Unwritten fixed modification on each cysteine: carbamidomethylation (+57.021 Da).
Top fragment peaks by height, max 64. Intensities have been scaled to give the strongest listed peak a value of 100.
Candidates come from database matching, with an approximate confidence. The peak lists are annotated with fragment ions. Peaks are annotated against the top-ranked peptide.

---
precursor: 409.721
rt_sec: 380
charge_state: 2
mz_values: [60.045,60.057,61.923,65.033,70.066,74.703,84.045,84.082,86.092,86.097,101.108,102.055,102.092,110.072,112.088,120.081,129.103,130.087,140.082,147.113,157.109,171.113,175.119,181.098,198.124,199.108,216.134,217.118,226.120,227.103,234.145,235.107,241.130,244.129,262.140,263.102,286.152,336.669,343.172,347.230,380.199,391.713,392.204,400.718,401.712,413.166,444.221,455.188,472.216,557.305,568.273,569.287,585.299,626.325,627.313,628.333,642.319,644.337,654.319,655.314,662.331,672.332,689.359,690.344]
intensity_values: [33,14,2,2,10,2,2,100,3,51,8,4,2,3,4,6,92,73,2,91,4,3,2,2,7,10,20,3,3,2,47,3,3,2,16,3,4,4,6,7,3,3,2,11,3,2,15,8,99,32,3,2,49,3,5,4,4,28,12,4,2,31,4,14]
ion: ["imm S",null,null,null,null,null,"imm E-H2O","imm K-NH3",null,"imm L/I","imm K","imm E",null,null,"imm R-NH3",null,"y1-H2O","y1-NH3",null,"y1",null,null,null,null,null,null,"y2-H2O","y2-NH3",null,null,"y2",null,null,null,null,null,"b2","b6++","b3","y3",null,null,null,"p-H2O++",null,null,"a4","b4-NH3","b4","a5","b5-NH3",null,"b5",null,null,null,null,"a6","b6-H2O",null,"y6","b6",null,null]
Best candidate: REGELSK, probability 99%
PTMs: none
Elemental formula: C33H59N11O13
Calculated monoisotopic mass: 817.4294 Da
Intensity explained: 84%
Bond coverage: 6 of 6
Measured neutral mass: 817.427 Da
Residues whose order the peaks leave open: none

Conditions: The digest was prepared with trypsin. For these spectra the fragmentation method was HCD.